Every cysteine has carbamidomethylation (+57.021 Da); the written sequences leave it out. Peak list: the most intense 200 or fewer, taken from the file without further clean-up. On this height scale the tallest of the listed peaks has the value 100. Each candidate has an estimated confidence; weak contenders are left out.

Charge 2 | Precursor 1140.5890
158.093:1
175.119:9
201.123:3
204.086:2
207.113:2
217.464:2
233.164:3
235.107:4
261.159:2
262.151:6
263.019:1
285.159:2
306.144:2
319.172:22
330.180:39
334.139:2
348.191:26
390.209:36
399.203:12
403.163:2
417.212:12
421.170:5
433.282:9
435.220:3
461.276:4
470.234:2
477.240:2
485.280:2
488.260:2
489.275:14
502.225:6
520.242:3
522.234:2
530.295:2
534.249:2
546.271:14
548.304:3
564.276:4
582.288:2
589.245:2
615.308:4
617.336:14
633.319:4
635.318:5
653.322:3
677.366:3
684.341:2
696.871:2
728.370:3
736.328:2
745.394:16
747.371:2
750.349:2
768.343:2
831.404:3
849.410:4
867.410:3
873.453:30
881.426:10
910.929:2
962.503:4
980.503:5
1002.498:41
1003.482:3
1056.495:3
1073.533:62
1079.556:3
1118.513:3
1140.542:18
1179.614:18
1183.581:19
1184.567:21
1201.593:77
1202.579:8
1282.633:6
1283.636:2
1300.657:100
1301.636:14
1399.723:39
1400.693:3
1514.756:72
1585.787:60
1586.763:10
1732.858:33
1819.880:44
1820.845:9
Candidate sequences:
#1 LSFISFADVVQAEQQQVAGSR 0.99
Error: +3.9 ppm | Intensity explained: 80% | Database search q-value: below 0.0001 | Taxon: Sordaria macrospora | Neutral mass: 2279.163 Da | Order not shown by the fragments: L1-S2
Marked peaks:
158.093: y1-NH3
175.119: y1
201.123: b2
207.113: int SF-CO
233.164: int FI-CO
235.107: int SF
261.159: int FI
262.151: y2
306.144: int SFA
319.172: y3
330.180: b3-H2O
334.139: int FAD
348.191: b3
390.209: y4
421.170: int SFAD
433.282: a4
435.220: int SFIS
461.276: b4
489.275: y5
530.295: b5-H2O
548.304: b5
617.336: y6
677.366: b6-H2O
728.370: y7-NH3
745.394: y7
873.453: y8
962.503: b9-H2O
980.503: b9
1002.498: y9
1056.495: y10-NH3
1073.533: y10
1183.581: y11-H2O
1184.567: y11-NH3
1201.593: y11
1282.633: y12-H2O
1283.636: y12-H2O iso1
1300.657: y12
1399.723: y13
1514.756: y14
1585.787: y15
1732.858: y16
1819.880: y17

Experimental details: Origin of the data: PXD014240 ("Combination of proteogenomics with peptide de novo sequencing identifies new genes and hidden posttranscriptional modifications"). Source species: Sordaria macrospora. Sample details: strain: R19027 (wild type); genotype: wild type; genome: PRJNA391581; material: mycelium; time: 7 days; medium: BMM liquid medium; method: trypsin digestion, pH 8. The peptides result from digestion with trypsin.